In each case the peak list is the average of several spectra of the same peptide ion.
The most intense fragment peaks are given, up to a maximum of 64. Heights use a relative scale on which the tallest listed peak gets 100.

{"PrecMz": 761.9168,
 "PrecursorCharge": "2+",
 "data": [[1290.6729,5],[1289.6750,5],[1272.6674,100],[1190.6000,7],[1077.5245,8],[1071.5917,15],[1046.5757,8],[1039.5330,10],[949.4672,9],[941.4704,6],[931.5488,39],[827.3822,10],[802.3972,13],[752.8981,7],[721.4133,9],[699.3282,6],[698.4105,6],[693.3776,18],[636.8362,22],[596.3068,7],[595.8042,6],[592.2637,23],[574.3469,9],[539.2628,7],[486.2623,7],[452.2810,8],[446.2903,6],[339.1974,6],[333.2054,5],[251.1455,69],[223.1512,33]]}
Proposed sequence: HLPEDPLFQLVSK
Chance of being right: 99%
Calculated monoisotopic mass: 1521.8191 Da
Residues whose order the peaks leave open: P3-E4, P6-L7, S12-K13
Assignments: y11 (1272.6674) | b2 (251.1455) | y8 (931.5488) | a2 (223.1512) | b5 (592.2637) | y11 2+ (636.8362) | y12 2+ (693.3776) | b7 (802.3972) | y5 (574.3469) | y6 (721.4133) | b8 (949.4672) | b9 (1077.5245) | y9 (1046.5757) | p-H2O 2+ (752.8981) | b10 2+ iso1 (596.3068) | b9 2+ (539.2628) | b10 (1190.6000) | int PLFQ (486.2623) | int PEDPLF (699.3282) | int PLFQLV (698.4105) | b10 2+ (595.8042) | y4 (446.2903) | y3 (333.2054) | b11 iso1 (1290.6729) | b11 (1289.6750)

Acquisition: Sample source (organism): Zea mays. The peptide ions were fragmented by CID.